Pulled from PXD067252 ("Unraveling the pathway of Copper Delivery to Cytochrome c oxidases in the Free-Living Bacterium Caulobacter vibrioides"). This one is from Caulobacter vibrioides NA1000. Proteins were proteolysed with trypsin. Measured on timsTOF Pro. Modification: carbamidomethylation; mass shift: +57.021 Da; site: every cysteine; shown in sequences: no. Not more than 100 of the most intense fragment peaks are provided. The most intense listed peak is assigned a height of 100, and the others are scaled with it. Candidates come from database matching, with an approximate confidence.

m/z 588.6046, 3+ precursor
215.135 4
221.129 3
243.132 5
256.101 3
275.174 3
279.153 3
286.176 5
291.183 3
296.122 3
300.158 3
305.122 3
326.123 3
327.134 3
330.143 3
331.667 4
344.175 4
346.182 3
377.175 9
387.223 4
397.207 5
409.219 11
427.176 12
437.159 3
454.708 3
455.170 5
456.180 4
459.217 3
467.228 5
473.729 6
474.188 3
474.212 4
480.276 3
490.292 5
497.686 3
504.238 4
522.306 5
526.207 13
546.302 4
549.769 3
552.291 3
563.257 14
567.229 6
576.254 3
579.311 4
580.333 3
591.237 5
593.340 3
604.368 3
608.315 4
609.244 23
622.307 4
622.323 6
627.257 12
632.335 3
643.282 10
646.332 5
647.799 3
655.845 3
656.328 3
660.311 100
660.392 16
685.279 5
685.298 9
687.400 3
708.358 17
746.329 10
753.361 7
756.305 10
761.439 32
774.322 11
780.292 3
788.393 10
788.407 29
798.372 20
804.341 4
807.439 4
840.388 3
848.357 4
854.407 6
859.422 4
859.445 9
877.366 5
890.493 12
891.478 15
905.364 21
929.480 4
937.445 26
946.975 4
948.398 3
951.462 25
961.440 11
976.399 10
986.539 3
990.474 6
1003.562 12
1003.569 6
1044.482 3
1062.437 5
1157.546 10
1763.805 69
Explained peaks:
- b(6)-H2O++, 305.122
- b(3), 326.123
- y(3), 377.175
- a(4), 427.176
- b(4)-H2O, 437.159
- b(4), 455.170
- b(5), 526.207
- y(4), 563.257
- b(6)-H2O, 609.244
- b(6), 627.257
- y(5)-NH3, 643.282
- y(5), 660.311
- a(7), 746.329
- b(7)-H2O, 756.305
- b(7), 774.322
- y(6), 788.407
- y(7), 859.445
- a(8), 877.366
- b(8), 905.364
- b(9), 976.399
- y(8), 990.474
- parent, 1763.805
Assignment: HGMEATFMAKPWSDR (99%)
Calculated monoisotopic mass: 1762.7919 Da
Explained intensity: 45%
Backbone bonds with an ion: 10 of 14
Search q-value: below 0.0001
Protein: Glutamine synthetase (glnA3, A0A0H3CCN7)
Precursor neutral mass: 1762.792 Da
Residues the ladder does not order: H1-M3, S13-R15
Further peaks fit a co-eluting peptide: TAIETGITELK, 2+, precursor 588.33. Ions: b(3) 286.176, y(6) 660.392, y(7) 761.439, y(9) 1003.562